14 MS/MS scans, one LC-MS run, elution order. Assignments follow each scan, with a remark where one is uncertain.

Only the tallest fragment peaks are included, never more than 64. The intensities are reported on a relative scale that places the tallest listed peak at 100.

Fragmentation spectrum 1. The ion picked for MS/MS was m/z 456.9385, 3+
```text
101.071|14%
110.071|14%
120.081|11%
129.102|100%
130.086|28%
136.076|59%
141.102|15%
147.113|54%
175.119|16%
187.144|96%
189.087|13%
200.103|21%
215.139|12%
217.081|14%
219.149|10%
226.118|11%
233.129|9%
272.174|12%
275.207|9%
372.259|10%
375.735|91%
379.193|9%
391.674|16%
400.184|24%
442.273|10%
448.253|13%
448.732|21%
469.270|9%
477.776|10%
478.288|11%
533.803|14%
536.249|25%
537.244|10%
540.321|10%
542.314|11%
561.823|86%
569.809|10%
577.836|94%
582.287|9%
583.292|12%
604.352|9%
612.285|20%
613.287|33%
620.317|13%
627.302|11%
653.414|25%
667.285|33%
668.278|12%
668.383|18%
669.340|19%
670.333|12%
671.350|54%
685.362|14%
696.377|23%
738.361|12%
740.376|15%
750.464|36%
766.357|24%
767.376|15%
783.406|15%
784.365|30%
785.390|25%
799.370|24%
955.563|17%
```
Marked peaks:
147.113: y1+
275.207: y2+
372.259: y3+
955.563: y8+
478.288: y8++
542.314: y9++
577.836: y10++
215.139: b2+
129.102: y1-H2O+
130.086: y1-NH3+
533.803: y9-NH3++
187.144: a2+
101.071: imm(Q)
Shortlist:
  TIAQLQGREPKK, probability 90%
Monoisotopic mass: 1367.7885 Da
Precursor mass error: +3.8 ppm
Explained intensity: 31%
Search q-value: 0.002

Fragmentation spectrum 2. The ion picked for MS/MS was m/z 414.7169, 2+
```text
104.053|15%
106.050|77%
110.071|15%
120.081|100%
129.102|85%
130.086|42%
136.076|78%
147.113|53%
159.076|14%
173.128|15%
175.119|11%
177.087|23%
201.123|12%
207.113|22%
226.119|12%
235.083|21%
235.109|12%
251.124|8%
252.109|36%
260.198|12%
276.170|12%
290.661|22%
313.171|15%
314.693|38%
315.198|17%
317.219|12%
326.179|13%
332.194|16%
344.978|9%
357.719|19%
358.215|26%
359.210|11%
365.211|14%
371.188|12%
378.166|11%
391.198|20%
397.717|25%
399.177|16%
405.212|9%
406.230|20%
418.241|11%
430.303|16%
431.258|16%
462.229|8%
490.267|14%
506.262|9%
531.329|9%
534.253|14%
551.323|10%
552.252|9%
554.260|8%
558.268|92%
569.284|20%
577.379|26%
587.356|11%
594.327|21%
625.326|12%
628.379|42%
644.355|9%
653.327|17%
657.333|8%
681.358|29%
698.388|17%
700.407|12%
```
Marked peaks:
147.113: y1+
332.194: y3+
431.258: y4+
594.327: y5+
681.358: y6+
235.109: b2+
554.260: b5+
129.102: y1-H2O+
130.086: y1-NH3+
207.113: a2+
120.081: imm(F)
136.076: imm(Y)
Shortlist:
  FSYVGQK, probability 90%
Monoisotopic mass: 827.4178 Da
Precursor mass error: +1.8 ppm
Explained intensity: 33%
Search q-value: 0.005
Probable co-eluting peptide: NHFIGIK (2+, m/z 414.74): b2+ 252.109, y2+ 260.198, y3+ 317.219, b3+ 399.177, y4+ 430.303, b5+ 569.284

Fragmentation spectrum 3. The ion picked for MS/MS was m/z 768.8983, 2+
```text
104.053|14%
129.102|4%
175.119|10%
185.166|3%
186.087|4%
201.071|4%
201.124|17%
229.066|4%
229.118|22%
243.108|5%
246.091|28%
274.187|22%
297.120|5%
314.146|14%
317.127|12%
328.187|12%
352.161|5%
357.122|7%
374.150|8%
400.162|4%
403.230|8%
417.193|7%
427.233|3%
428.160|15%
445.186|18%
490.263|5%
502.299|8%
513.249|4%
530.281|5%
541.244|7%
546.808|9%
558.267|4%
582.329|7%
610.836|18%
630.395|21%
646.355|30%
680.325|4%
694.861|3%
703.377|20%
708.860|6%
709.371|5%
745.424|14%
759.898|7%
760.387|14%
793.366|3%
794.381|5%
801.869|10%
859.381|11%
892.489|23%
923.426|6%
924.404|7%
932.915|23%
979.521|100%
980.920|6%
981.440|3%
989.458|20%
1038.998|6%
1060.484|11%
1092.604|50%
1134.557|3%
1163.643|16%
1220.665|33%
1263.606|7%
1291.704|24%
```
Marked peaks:
175.119: y1+
1220.665: y10+
610.836: y10++
1291.704: y11+
646.355: y11++
703.377: y12++
246.091: b2+
317.127: b3+
694.861: y12-NH3++
229.066: b2-NH3+
759.898: prec-H2O++
760.387: prec-NH3++
104.053: imm(M)
Shortlist:
  MNAVEIKDNSFLR, probability 45%

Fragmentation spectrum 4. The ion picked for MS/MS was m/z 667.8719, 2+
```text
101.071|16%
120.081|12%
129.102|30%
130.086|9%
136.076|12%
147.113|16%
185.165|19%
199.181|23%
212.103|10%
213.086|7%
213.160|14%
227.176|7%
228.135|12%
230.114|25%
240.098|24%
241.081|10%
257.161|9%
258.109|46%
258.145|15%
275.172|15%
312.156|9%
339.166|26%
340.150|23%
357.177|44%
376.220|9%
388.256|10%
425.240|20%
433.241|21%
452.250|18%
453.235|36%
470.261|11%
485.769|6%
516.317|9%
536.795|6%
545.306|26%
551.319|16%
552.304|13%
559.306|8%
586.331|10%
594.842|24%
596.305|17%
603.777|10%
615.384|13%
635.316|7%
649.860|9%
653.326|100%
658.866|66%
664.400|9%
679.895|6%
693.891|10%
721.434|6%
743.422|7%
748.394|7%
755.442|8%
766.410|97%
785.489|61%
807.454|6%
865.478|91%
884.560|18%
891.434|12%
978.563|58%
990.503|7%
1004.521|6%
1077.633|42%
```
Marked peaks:
147.113: y1+
388.256: y3+
865.478: y7+
433.241: y7++
978.563: y8+
228.135: b2+
357.177: b3+
470.261: b4+
129.102: y1-H2O+
130.086: y1-NH3+
545.306: y9-H2O++
339.166: b3-H2O+
340.150: b3-NH3+
452.250: b4-H2O+
453.235: b4-NH3+
658.866: prec-H2O++
101.071: imm(Q)
136.076: imm(Y)
Shortlist:
  INELYKGEQLK, probability 35%
  INELYKGELQK, probability 25%
Two adjacent residues could be the other way round.

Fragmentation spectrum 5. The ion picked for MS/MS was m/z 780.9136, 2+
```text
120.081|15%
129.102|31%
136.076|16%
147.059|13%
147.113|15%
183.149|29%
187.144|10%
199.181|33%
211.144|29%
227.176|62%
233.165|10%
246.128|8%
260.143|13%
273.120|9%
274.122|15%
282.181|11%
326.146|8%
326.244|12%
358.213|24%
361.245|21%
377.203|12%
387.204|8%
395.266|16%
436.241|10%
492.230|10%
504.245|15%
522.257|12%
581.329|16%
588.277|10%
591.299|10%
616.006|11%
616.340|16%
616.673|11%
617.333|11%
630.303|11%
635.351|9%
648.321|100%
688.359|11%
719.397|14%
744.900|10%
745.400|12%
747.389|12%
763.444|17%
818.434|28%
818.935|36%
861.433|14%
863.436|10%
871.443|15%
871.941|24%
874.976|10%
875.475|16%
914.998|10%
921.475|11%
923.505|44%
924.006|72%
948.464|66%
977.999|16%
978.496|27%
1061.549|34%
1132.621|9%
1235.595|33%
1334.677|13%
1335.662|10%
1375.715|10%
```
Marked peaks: -
Shortlist: none found

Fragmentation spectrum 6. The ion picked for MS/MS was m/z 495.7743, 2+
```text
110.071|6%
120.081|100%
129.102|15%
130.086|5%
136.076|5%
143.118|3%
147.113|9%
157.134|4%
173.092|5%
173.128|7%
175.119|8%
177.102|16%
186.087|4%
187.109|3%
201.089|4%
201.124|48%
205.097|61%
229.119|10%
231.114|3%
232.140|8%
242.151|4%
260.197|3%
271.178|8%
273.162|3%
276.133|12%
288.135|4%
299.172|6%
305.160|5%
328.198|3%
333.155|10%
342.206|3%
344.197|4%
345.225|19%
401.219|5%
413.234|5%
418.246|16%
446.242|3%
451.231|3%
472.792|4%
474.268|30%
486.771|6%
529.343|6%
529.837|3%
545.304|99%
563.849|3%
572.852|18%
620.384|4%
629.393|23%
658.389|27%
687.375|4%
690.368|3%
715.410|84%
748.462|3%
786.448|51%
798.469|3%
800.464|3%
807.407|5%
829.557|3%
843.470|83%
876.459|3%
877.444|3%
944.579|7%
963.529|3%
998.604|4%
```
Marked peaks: -
Shortlist: not identified

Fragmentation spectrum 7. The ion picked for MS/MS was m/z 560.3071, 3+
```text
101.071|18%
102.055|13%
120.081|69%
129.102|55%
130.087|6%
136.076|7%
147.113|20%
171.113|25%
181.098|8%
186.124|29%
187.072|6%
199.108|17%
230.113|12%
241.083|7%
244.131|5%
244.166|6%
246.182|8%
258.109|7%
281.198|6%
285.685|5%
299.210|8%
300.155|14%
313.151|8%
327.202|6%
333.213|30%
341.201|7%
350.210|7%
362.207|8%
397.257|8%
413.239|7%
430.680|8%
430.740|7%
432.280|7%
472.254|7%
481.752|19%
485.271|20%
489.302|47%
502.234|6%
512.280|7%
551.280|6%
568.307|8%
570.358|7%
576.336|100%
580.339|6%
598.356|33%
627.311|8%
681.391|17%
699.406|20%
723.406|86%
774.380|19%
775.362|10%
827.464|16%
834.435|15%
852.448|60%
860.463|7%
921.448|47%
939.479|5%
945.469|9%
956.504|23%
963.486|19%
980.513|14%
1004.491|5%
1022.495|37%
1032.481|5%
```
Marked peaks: -
Shortlist: none found

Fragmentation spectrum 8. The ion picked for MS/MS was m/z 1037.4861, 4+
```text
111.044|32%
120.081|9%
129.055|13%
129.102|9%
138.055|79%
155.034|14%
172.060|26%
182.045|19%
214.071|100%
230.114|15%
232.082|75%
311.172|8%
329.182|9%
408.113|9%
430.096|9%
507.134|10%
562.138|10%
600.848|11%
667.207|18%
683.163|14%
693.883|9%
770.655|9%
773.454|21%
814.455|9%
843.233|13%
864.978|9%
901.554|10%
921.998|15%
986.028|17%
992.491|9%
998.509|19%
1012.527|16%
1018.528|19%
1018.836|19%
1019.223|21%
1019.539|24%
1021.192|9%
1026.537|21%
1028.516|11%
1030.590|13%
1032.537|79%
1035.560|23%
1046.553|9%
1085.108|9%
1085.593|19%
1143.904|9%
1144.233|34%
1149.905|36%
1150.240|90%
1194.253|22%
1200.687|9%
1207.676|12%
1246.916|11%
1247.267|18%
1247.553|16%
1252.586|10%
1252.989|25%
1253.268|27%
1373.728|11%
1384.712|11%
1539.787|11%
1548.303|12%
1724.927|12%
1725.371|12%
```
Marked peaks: -
Shortlist: none found

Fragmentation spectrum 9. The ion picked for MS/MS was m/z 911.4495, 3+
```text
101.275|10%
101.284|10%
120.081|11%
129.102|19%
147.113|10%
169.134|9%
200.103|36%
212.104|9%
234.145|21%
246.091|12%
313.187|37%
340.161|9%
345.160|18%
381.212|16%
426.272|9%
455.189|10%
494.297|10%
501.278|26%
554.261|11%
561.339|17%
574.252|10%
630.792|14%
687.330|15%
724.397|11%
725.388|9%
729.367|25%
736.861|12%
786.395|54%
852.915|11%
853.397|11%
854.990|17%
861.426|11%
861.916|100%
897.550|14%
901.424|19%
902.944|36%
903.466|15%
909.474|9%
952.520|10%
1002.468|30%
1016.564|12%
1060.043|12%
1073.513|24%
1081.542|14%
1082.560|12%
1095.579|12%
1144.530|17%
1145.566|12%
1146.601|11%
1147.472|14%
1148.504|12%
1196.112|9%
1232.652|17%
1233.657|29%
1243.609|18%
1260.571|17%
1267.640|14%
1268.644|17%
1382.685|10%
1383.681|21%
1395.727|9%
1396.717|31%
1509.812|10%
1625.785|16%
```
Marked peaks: -
Shortlist: no reliable match

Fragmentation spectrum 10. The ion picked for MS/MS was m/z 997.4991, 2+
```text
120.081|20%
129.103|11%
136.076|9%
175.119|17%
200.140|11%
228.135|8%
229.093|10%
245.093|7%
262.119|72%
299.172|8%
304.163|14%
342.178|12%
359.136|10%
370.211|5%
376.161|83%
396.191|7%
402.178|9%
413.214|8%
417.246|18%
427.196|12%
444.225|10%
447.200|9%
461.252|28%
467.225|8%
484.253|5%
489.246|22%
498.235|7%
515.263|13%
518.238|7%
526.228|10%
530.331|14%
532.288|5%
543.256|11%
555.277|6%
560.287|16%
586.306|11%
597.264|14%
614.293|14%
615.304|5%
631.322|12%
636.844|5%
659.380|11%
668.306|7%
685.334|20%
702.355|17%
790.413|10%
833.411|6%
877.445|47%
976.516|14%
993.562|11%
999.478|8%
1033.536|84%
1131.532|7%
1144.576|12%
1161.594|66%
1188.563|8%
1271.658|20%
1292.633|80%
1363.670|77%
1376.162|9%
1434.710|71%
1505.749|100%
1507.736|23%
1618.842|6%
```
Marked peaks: -
Shortlist: not identified

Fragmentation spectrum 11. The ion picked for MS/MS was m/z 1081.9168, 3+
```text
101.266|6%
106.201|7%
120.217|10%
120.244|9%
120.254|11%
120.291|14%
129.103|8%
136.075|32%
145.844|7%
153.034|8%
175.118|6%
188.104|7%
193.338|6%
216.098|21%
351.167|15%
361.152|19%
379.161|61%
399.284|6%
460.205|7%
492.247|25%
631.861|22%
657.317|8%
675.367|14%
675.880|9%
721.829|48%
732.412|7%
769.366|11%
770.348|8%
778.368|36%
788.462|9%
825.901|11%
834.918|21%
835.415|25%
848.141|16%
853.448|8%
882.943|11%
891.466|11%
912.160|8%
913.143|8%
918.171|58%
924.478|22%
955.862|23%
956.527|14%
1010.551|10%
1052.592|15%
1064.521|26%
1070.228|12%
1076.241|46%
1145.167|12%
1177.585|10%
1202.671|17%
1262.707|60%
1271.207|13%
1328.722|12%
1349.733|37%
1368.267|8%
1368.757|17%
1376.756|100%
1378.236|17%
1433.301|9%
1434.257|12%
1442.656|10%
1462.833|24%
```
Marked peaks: -
Shortlist: not identified

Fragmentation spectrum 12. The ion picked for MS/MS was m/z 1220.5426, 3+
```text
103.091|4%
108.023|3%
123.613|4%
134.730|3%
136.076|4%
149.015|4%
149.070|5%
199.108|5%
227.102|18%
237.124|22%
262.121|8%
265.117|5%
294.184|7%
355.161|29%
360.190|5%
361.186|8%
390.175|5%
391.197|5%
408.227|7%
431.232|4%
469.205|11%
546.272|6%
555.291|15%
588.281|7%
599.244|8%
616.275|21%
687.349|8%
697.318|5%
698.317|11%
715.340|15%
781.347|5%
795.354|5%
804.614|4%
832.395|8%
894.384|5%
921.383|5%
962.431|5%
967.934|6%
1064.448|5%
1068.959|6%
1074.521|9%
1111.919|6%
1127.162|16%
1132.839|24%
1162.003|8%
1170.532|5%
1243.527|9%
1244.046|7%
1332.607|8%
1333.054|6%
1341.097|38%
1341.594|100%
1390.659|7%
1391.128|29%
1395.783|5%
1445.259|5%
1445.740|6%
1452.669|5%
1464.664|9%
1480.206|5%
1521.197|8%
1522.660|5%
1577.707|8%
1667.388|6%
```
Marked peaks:
294.184: y2+
408.227: y3+
555.291: y4+
832.395: y6+
1074.521: y8+
1341.097: y21++
1521.197: y24++
265.117: b2+
391.197: y3-NH3+
962.431: b8-NH3+
237.124: a2+
355.161: int. PEQ
360.190: int. PVY
361.186: int. NFV
390.175: int. QNF
469.205: int. PEQN
546.272: int. PVYW
616.275: int. PEQNF
715.340: int. PEQNFV
136.076: imm(Y)
1341.594: y21++ iso1
Shortlist:
  TYPEQNFVPVYWMATEDHDFDEINYFNFK, probability 90%
Monoisotopic mass: 3658.6027 Da
Precursor mass error: +0.9 ppm
Explained intensity: 51%
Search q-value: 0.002

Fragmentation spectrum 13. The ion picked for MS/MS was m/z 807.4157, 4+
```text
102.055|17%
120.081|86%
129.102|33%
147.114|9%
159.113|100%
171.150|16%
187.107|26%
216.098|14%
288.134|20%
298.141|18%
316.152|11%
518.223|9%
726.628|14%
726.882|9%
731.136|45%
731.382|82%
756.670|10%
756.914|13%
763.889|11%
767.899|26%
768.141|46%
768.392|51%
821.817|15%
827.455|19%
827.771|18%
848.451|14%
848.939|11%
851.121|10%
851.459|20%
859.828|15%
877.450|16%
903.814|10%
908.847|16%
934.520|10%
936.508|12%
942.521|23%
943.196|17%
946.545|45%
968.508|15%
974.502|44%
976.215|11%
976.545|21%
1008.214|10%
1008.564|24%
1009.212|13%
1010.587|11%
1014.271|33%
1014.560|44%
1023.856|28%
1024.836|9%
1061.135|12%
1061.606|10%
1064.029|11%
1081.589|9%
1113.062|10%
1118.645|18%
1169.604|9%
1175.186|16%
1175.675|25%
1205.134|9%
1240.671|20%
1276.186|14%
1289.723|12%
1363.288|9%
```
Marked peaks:
147.114: y1+
934.520: y8+
1081.589: y9+
1240.671: y21++
827.455: y21+++
1276.186: y22++
851.121: y22+++
903.814: y24+++
974.502: y26+++
731.136: y26++++
767.899: y27++++
518.223: b5+
129.102: y1-H2O+
1289.723: y11-H2O+
288.134: b3-H2O+
102.055: imm(E)
120.081: imm(F)
731.382: y26++++ iso1
851.459: y22+++ iso1
Shortlist:
  GTFPDGTATDEEITQIKDLLFSTLKQTEK, probability 65%

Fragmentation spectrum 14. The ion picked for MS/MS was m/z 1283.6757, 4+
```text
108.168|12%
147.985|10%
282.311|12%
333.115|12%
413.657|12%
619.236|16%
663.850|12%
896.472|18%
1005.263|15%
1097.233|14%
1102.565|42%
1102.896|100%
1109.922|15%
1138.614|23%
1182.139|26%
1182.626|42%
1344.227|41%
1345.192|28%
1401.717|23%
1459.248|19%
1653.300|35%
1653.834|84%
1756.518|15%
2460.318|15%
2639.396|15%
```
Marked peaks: -
Shortlist: no peptide assigned

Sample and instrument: The study covers Cellulophaga lytica and Pseudosulfitobacter pseudonitzschiae. The sample: material: cells from agar colonies; medium: RMAR agar (1.2% agar). The protease here was trypsin. The instrument was Orbitrap Exploris 480, and the fragmentation method was HCD.